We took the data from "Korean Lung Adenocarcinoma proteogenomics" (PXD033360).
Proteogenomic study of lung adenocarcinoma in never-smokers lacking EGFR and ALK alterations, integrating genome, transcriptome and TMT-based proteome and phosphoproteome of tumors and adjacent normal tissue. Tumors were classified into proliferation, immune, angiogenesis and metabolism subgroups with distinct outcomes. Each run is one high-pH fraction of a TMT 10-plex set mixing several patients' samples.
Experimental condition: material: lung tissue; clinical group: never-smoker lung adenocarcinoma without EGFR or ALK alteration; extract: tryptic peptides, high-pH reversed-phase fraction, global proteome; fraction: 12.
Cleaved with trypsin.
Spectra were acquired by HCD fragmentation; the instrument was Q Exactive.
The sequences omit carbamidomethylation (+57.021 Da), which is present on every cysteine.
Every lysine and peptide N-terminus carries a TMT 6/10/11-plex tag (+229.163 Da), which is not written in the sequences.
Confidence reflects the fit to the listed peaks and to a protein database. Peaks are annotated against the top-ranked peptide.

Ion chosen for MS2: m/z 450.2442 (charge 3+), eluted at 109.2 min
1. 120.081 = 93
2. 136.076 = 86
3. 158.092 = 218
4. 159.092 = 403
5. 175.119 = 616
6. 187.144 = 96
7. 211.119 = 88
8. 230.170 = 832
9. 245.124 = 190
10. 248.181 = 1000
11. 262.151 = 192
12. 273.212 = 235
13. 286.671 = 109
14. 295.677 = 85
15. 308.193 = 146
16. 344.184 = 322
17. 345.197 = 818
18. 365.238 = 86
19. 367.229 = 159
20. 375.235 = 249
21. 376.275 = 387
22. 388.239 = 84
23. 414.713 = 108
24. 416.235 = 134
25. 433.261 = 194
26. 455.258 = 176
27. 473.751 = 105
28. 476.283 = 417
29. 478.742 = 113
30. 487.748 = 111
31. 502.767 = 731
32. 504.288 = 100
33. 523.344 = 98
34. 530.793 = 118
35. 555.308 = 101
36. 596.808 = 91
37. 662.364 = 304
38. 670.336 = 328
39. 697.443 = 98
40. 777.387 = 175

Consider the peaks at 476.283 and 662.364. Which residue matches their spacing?
Between the peaks lies a gap of 186.081, matching tryptophan (W), for which the residue mass is 186.079.

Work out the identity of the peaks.
158.092 y1-17, 159.092 imm W, 175.119 y1, 230.170 intact tag, 245.124 y2-17, 262.151 y2, 286.671 b3^2+, 344.184 b4^2+, 345.197 b1, 375.235 y3, 388.239 a2, 416.235 b2, 476.283 y4, 478.742 b6-18^2+, 487.748 b6^2+, 502.767 y8^2+, 555.308 b3-17, 662.364 y5, 670.336 b4-17, 777.387 y6

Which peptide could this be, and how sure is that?
DARDWTISR - 99%